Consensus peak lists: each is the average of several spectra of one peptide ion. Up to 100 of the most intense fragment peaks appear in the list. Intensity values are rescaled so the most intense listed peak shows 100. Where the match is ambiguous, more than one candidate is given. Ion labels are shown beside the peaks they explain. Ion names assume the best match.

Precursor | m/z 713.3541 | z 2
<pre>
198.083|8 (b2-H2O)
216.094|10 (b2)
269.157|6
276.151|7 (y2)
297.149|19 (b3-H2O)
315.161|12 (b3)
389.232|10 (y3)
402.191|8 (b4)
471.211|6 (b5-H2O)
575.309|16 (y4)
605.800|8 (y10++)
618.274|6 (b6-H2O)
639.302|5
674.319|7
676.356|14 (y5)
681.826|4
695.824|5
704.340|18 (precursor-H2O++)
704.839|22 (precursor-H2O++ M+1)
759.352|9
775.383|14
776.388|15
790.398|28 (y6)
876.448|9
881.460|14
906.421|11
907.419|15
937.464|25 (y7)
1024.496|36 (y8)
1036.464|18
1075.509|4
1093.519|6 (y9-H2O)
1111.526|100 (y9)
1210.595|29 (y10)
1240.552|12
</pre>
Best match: NTVSSFNTWIEK
Assignment confidence: near certain
Could also be: nothing close
Modifications: none; Elemental formula: C64H96N16O21; Monoisotopic mass: 1424.6936 Da

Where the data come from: The sample was prepared from Zea mays. For these spectra the fragmentation method was CID.